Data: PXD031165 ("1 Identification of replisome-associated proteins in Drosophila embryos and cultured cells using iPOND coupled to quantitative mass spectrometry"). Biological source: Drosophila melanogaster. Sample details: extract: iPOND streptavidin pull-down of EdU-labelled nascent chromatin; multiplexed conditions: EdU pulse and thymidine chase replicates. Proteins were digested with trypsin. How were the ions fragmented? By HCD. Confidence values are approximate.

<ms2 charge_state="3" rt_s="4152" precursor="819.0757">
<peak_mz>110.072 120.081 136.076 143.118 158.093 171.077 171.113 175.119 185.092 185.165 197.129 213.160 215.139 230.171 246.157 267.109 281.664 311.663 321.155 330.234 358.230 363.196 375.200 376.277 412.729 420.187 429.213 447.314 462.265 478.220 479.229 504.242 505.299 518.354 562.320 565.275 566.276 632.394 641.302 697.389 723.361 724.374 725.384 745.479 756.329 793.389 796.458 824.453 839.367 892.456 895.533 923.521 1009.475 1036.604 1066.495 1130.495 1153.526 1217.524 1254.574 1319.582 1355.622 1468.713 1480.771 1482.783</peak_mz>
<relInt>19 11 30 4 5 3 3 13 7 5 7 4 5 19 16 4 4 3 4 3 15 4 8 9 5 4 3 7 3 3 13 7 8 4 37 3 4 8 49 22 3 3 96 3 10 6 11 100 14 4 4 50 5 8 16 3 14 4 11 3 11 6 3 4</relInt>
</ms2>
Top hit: [TMT6plex]-QFGYVVLTTSGGIM[Oxidation]DHEEAR
Confidence in the match: 99%
Mods: a TMT 6/10/11-plex tag on the N-terminus and oxidation on M14
Bonds covered: 15 of 19
Stretches of unproven order: G11-M14
Ions assigned: y1 (175.12), y2 (246.16), y3 (375.20), y4 (504.24), y5 (641.30), y5^2 (321.16), y6 (756.33), y10 (1130.50), y11 (1217.52), b1 (358.23), b2 (505.30), b3 (562.32), b4 (725.38), b5 (824.45), b6 (923.52), b7 (1036.60), y1-NH3 (158.09), y7-CH4SO (839.37), y9-CH4SO (1009.48), y10-CH4SO (1066.50), y11-CH4SO (1153.53), y12-CH4SO (1254.57), y13-CH4SO (1355.62), y14-CH4SO (1468.71), a1 (330.23), a4 (697.39), a5 (796.46), GI-CO internal (143.12), GI internal (171.11), VL-CO internal (185.17), LT-H2O internal (197.13), VL internal (213.16), LT internal (215.14), HE internal (267.11), imm H (110.07), imm F (120.08), imm Y (136.08), intact tag (230.17)